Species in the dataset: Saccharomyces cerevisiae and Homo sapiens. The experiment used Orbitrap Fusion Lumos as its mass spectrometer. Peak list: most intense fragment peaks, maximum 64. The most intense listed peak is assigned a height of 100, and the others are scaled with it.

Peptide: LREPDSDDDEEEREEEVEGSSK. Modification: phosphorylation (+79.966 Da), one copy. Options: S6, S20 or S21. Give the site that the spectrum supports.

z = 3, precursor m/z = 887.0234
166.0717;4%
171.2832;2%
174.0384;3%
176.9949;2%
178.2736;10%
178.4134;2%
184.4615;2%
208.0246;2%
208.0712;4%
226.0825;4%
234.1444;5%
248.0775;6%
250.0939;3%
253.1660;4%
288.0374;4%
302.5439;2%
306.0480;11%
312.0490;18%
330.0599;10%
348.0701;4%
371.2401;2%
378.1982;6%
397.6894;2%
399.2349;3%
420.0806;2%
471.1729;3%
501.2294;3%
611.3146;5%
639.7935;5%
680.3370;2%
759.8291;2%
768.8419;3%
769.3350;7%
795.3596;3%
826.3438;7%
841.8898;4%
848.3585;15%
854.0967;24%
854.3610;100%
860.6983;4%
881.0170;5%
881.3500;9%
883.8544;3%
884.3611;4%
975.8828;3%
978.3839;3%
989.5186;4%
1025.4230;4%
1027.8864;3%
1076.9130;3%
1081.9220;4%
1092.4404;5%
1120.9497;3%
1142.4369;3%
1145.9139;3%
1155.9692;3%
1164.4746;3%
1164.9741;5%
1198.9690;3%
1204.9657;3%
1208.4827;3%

Evidence: y4 at 378.1982, y11^2 at 639.7935 and y14^2 at 826.3438. Fits S6. Does not fit S20. The signal assigned to y2 at 234.1444, y4 at 378.1982 and y14^2 at 826.3438 is compatible with S6 and not with S21. Assigned site S6: LREPDS[+79.9663]DDDEEEREEEVEGSSK.

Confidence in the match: confident
Annotation: 234.1444 [y2], 253.1660 [b2-NH3], 371.2401 [a3], 378.1982 [y4], 399.2349 [b3], 611.3146 [b5], 639.7935 [y11^2], 680.3370 [b6-H3PO4], 759.8291 [y13-H2O^2], 768.8419 [y13^2], 795.3596 [b7-H3PO4], 826.3438 [y14^2], 854.3610 [parent-H3PO4^3], 881.0170 [parent-H2O^3], 881.3500 [parent-NH3^3], 975.8828 [y17-H3PO4^2], 978.3839 [b16-H3PO4^2], 1025.4230 [b9-H3PO4], 1076.9130 [b17^2], 1081.9220 [y19-H3PO4^2], 1092.4404 [b18-H3PO4^2], 1120.9497 [b19-H3PO4^2], 1164.4746 [b20-H3PO4^2], 1164.9741 [b20-H3PO4^2 iso1]